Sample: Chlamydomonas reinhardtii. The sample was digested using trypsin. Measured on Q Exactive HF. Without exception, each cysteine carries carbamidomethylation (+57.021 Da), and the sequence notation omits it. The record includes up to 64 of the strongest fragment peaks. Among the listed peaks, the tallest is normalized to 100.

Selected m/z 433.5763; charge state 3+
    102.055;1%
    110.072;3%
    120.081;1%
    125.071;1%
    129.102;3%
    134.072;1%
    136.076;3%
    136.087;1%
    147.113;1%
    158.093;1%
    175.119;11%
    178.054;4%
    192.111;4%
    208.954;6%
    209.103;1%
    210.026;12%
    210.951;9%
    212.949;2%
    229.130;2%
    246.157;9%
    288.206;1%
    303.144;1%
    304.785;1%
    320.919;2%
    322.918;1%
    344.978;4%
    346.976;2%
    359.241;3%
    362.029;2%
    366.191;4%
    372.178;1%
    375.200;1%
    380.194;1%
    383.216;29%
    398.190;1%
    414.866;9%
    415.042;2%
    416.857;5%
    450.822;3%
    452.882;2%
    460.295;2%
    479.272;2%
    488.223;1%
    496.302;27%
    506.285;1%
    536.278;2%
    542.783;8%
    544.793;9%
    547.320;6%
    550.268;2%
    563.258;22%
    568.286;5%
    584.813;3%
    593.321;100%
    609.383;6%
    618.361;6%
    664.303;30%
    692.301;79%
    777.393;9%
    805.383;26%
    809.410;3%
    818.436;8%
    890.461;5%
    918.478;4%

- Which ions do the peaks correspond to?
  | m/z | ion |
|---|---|
| 175.119 | y1+ |
| 246.157 | y2+ |
| 359.241 | y3+ |
| 547.320 | y5+ |
| 618.361 | y6+ |
| 818.436 | y8+ |
| 544.793 | y10++ |
| 593.321 | y11++ |
| 158.093 | y1-NH3+ |
| 229.130 | y2-NH3+ |
| 536.278 | y10-NH3++ |
| 584.813 | y11-NH3++ |
| 568.286 | int(PNRAE) |
| 102.055 | immonium E |

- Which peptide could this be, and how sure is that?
  IPNRAEASTLAR (confidence 99%)
Further peaks fit a co-eluting peptide: YRENELLHAR [z=3] - y3+ 383.216, y4+ 496.302, b4+ 563.258, y5+ 609.383, b5+ 692.301, b6+ 805.383